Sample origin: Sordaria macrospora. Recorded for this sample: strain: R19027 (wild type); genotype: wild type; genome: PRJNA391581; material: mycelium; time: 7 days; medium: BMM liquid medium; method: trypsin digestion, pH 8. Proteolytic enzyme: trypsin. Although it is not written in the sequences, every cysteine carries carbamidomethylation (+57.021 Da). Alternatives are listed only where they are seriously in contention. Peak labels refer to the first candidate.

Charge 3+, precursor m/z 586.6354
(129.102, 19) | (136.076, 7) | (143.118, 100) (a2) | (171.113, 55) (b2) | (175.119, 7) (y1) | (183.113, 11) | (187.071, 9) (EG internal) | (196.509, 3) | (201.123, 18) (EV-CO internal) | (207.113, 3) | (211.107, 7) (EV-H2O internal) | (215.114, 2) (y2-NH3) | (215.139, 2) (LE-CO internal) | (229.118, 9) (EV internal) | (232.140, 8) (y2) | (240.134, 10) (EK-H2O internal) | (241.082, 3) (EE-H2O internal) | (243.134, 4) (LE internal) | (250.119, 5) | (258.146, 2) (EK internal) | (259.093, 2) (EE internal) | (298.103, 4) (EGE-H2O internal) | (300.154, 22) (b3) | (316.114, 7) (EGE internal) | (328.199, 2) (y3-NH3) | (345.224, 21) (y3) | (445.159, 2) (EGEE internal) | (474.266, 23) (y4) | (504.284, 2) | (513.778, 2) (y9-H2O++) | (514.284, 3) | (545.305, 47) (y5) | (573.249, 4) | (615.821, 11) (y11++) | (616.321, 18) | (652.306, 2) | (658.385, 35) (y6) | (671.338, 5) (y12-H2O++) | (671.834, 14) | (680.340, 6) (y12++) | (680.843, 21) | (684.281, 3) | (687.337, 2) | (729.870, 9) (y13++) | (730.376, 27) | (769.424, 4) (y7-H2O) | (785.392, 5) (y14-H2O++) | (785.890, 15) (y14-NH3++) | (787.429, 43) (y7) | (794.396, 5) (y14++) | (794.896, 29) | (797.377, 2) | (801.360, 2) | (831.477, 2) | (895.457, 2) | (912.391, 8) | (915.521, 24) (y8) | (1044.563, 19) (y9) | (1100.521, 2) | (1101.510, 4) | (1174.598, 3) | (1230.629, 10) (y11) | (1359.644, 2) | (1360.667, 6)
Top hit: GLEVEGEEKELAELGR
Match confidence: 99%
Mods: none
Molecular formula: C74H124N20O29
Theoretical neutral mass: 1756.8843 Da
Precursor error: +0.0 ppm
From protein: Translocation protein sec72 (SMACR_05140, A0A8S8ZMP0)
Position in protein: 184-199
Protein's organism: Sordaria macrospora